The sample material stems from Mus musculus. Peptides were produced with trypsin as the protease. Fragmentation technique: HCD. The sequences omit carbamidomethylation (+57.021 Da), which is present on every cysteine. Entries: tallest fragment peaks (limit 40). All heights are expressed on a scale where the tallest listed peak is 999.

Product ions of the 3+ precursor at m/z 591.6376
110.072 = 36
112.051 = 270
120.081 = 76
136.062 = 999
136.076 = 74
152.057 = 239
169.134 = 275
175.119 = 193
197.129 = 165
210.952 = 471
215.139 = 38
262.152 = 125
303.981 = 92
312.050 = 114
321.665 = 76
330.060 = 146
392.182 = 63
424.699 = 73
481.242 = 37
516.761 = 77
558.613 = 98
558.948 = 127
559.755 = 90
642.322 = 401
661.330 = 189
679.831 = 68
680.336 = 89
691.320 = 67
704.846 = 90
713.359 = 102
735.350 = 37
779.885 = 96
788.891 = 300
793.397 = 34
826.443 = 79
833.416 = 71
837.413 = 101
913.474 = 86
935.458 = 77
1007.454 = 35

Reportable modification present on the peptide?
No, there is none to report.

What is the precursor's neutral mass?
1771.891 Da, found by subtracting 1.00728 from the m/z and multiplying the difference by 3.

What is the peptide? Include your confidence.
VPPASPSSHSLAPPSGER
Probability correct: 0.99
Close rivals: none found

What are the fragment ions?
y1 at 175.119, y6 at 642.322, y6++ at 321.665, y7 at 713.359, y8 at 826.443, y9 at 913.474, y13++ at 661.330, y14++ at 704.846, y16++ at 788.891, y17++ at 837.413, y17+++ at 558.613, b2 at 197.129, y10-H2O++ at 516.761, y16-H2O++ at 779.885, a2 at 169.134, H immonium at 110.072, y17+++ 13C at 558.948